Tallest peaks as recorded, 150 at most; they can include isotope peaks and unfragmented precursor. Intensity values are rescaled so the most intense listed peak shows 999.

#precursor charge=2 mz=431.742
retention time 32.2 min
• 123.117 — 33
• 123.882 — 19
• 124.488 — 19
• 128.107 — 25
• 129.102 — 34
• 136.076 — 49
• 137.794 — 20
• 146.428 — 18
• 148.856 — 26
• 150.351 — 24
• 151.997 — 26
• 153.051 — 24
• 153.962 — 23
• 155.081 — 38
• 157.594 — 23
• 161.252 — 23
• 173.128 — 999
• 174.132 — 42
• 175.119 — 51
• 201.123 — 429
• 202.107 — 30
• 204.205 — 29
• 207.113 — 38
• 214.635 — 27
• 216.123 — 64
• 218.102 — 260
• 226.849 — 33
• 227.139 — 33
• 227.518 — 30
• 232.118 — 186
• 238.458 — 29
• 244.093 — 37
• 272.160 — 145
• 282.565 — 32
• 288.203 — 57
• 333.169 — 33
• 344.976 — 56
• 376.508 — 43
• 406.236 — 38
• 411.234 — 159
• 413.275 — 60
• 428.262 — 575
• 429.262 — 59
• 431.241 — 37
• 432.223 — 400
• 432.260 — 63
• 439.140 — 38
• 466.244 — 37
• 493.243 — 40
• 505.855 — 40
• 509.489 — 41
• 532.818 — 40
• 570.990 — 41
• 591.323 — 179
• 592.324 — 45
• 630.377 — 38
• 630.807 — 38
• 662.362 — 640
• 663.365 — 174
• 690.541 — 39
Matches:
1. SLAYPGVR - 0.95
PTMs: none; Theoretical neutral mass: 861.4709 Da; Bond coverage: 4 of 7; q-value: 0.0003; Precursor neutral mass: 861.469 Da; Order taken from the database: S1-L2, P5-V7
Assigned peaks:
136.08 → immonium Y
155.08 → int(PG)
173.13 → a2
174.13 → a2 isotope
175.12 → y1
201.12 → b2
214.64 → y4^2
272.16 → b3
411.23 → y4-NH3
428.26 → y4
429.26 → y4 isotope
591.32 → y5
592.32 → y5 isotope
662.36 → y6
663.37 → y6 isotope

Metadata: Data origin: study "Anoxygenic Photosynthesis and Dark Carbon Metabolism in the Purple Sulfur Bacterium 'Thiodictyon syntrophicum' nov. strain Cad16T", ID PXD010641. This one is from Candidatus Thiodictyon syntrophicum str. Cad16. Cell pellets lysed in sodium deoxycholate, sonicated, digested with iST kit; nanoLC C18 column, Q Exactive DDA, label-free quantification with MaxQuant. Sample conditions: strain: Cad16T; genome: GCA_002813775.1; material: cells from in situ dialysis bag culture; medium: autotrophic Pfennig's medium II; setting: Lake Cadagno chemocline, in situ. Proteins were digested with trypsin. Data were collected with HCD fragmentation on Q Exactive.